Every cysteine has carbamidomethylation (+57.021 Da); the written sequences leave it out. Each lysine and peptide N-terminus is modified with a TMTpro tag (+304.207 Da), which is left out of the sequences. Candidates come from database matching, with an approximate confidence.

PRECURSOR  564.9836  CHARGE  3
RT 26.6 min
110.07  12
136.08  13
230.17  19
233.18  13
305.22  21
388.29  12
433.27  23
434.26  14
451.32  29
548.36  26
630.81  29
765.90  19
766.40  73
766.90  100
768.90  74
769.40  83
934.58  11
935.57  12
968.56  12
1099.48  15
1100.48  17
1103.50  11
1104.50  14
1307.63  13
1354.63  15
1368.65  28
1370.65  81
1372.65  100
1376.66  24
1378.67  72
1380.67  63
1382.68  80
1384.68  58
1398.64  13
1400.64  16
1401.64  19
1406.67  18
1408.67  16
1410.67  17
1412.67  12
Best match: unidentified
Measured neutral mass: 1691.929 Da

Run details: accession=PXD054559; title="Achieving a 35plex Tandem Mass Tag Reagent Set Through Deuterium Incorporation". Biological source: Homo sapiens. Recorded for this sample: material: cells. The proteins had been digested by trypsin. Fragmentation: HCD.